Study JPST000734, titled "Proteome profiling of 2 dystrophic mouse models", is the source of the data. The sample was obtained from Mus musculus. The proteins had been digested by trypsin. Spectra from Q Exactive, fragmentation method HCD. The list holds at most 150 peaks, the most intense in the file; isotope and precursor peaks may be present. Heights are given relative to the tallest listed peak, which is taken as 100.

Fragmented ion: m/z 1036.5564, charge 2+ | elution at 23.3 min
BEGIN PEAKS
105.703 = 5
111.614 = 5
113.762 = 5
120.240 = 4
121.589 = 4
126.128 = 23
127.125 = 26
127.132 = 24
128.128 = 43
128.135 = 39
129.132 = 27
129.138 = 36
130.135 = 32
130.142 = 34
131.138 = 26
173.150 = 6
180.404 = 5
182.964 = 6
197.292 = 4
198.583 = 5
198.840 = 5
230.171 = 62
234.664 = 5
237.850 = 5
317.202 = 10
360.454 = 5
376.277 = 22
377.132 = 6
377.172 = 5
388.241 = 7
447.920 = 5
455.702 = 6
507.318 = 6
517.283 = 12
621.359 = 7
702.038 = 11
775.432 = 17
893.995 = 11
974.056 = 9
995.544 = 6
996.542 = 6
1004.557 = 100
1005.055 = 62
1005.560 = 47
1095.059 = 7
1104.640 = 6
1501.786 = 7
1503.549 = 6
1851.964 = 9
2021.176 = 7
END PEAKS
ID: (tmt)-SAETEK(tmt)EM(ox)ANMK(tmt)
Certainty: 99%
Not ruled out: none
Modified residues: a TMT 6/10/11-plex tag on the N-terminus, a TMT 6/10/11-plex tag on K6, oxidation on M8 and a TMT 6/10/11-plex tag on K12
Elemental formula: C78[13C]12H153N18[15N]3O29S2
Calculated monoisotopic mass: 2071.0898 Da
Mass error: +4.1 ppm
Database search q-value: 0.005
Order not fixed by the main ion series: T4-K6, E7-A9
What each peak is:
m/z 126.128: reporter
m/z 127.125: reporter
m/z 127.132: reporter
m/z 128.128: reporter
m/z 128.135: reporter
m/z 129.132: reporter
m/z 129.138: reporter
m/z 130.135: reporter
m/z 130.142: reporter
m/z 131.138: reporter
m/z 230.171: tag ion
m/z 317.202: b1
m/z 376.277: y1
m/z 388.241: b2
m/z 507.318: y2
m/z 517.283: b3
m/z 621.359: y3
m/z 775.432: y5-CH4SO
m/z 1004.557: prec-CH4SO++
m/z 1005.055: prec-CH4SO++ 13C
m/z 1005.560: prec-CH4SO++ 13C2
m/z 1104.640: b6
m/z 1501.786: b10-CH4SO